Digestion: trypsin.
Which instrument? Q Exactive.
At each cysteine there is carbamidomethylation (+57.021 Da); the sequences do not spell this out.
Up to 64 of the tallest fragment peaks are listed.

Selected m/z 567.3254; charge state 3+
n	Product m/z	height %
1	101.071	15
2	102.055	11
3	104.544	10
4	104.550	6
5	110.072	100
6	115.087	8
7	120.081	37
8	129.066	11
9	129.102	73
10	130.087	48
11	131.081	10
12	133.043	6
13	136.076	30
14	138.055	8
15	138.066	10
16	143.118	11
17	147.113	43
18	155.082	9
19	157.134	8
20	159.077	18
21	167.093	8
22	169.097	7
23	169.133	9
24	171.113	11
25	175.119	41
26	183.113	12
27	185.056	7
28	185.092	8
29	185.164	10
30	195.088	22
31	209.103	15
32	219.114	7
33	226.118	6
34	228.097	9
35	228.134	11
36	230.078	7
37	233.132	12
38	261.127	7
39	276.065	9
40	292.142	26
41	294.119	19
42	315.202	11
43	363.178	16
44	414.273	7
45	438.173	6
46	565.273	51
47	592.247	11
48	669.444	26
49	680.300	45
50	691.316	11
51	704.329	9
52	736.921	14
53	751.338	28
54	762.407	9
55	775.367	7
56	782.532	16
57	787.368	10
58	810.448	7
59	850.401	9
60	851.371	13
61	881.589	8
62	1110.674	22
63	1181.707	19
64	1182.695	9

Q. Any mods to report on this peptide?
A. No, none to report.

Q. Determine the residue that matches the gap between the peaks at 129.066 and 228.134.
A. With a residue mass of 99.068, valine (V) matches the gap of 99.068.

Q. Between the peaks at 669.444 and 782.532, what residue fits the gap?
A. With a residue mass of 113.084, leucine or isoleucine (L/I) matches the gap of 113.088.

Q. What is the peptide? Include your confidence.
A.
- GAVPGHAGGDVIVRPAVK 0.99

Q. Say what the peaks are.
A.
101.071,a2+
110.072,immonium H
129.066,b2+
129.102,y1-H2O+
130.087,y1-NH3+
147.113,y1+
228.134,b3+
230.078,internal GGD
292.142,internal PGH
363.178,internal PGHA
414.273,y4+
669.444,y6+
736.921,y15++
782.532,y7+
881.589,y8+
1110.674,y11+
1181.707,y12+
Another precursor seems to contribute: LKDM(ox)EAM(ox)VADGGFER/3 at m/z 567.59, with y1+ 175.119, y5+ 565.273, y6+ 680.300, b6+ 704.329, y7+ 751.338, b7+ 851.371